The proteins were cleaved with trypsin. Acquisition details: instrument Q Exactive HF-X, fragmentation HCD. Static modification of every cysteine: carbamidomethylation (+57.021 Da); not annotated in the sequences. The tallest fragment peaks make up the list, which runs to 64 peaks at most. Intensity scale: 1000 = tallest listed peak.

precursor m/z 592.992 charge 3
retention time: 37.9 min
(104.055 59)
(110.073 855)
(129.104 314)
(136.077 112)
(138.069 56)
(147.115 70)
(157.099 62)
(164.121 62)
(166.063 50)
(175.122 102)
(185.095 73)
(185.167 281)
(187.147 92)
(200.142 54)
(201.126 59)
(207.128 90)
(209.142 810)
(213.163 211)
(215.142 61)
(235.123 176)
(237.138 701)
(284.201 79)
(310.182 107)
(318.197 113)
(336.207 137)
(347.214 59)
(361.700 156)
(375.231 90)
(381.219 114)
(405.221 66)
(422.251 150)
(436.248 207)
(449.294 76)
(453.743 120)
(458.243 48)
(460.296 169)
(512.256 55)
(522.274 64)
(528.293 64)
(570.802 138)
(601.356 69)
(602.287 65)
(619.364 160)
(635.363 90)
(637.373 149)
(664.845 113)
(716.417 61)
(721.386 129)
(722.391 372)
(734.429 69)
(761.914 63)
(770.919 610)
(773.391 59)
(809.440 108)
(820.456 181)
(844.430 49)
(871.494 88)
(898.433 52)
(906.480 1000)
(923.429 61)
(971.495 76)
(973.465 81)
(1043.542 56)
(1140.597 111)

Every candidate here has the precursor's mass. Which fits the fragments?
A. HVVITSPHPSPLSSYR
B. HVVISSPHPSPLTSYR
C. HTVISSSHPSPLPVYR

Candidate A: HVVITSPHPSPLSSYR. Matched fragment ions of the b and y series: 22 for A, 8 for B and 2 for C.

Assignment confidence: very high
Assignments:
mz,ion
110.07,immonium H
136.08,immonium Y
157.10,int SP-28
175.12,y1
185.10,int SP
185.17,int VI-28
187.15,int IT-28
201.13,int LS
207.13,int PH-28
209.14,a2
213.16,int VI
215.14,int IT
235.12,int PH
237.14,b2
310.18,b6-18^2
318.20,b3-18
336.21,b3
361.70,y6^2
405.22,y7^2
436.25,b8^2
449.29,b4
453.74,y8^2
512.26,y4
522.27,y9^2
528.29,b10^2
570.80,y10^2
619.36,b6-18
637.37,b6
664.85,y12^2
716.42,b7-18
721.39,y13^2
722.39,y6
734.43,b7
761.91,y14-18^2
770.92,y14^2
820.46,y15^2
871.49,b8
906.48,y8
1043.54,y9
1140.60,y10